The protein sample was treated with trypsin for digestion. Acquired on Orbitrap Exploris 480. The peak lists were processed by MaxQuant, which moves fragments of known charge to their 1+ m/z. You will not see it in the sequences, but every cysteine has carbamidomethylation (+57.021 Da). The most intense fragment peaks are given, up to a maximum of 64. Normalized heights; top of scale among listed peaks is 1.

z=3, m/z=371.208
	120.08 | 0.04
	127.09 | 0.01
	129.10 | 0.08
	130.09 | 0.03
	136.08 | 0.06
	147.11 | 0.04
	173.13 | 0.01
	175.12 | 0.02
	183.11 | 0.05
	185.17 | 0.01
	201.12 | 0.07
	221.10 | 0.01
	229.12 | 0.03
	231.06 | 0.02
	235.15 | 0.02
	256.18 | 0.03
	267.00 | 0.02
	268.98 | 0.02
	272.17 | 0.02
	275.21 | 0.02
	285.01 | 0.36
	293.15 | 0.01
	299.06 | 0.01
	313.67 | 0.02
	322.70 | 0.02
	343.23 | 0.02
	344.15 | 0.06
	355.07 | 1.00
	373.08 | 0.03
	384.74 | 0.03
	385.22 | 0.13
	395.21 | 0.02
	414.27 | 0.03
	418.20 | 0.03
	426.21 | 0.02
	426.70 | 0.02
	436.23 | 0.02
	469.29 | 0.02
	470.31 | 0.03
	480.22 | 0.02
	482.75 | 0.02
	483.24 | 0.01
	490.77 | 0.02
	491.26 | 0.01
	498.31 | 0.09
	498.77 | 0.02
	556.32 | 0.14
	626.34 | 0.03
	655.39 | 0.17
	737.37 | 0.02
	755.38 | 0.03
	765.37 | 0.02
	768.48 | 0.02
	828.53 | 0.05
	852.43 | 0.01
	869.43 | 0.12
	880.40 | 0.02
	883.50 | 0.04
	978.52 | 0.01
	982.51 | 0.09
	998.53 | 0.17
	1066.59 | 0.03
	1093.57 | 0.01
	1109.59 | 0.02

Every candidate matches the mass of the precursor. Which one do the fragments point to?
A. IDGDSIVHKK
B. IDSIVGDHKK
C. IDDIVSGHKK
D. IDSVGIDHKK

Chosen: C (IDDIVSGHKK). Matched b and y ion counts: 5 for A, 5 for B, 12 for C and 5 for D.

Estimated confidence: near certain, 99%
Annotated peaks: y6 = 655.39 | y9 = 998.53 | y5 = 556.32 | y1-18 = 129.10 | a2 = 201.12 | b3 = 344.15 | y1 = 147.11 | y8 = 883.50 | y7^2 = 384.74 | b2 = 229.12 | y1-17 = 130.09 | y4^2 = 235.15 | y4 = 469.29 | y2 = 275.21 | y7 = 768.48 | y9-18^2 = 490.77 | y9-17^2 = 491.26